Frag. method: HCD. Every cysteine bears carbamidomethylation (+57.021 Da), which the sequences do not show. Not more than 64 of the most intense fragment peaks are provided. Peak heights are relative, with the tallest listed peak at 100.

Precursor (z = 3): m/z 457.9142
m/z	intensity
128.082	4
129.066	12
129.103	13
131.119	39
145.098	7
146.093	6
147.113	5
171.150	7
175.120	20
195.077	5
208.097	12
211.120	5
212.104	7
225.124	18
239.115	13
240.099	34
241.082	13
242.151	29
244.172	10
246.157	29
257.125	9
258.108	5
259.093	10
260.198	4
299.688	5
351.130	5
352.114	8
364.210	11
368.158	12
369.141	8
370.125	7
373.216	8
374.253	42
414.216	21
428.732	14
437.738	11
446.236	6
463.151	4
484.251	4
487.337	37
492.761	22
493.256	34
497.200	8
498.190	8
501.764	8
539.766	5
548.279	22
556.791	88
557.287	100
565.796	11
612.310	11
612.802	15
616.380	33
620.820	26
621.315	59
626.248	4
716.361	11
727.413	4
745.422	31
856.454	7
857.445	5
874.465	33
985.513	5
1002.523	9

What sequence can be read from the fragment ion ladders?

For the precursor at m/z 457.9142 in charge state 3+, the neutral mass is 1370.721 Da.

y series, C-terminal residue first, counted from water plus a proton (19.018):
y1 175.120: +156.102 = R
y2 246.157: +71.037 = A
y3 374.253: +128.096 = K
y4 487.337: +113.084 = L/I
y5 616.380: +129.043 = E
y6 745.422: +129.042 = E
y7 874.465: +129.043 = E
y8 1002.523: +128.058 = Q
Final y -> MH+: 369.21 = residues left unassigned

What the steps support is [369.21 Da]QEEELKAR; they leave the rest open. Read L as L or I.

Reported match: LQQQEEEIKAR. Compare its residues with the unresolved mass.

369.21: LQQ, 369.201 by calculation
Total: 1370.715 Da calculated, 1370.721 Da from the precursor.

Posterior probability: 0.99
Ion assignments:
175.120	y1
225.124	b2-NH3
240.099	internal QE-H2O
241.082	internal EE-H2O
242.151	b2
244.172	y4++
246.157	y2
257.125	internal QQ
258.108	internal QE
259.093	internal EE
299.688	y5-H2O++
364.210	y6-H2O++
373.216	y6++
374.253	y3
428.732	y7-H2O++
437.738	y7++
487.337	y4
492.761	y8-H2O++
493.256	y8-NH3++
501.764	y8++
556.791	y9-H2O++
557.287	y9-NH3++
565.796	y9++
616.380	y5
620.820	y10-H2O++
621.315	y10-NH3++
727.413	y6-H2O
745.422	y6
856.454	y7-H2O
857.445	y7-NH3
874.465	y7
1002.523	y8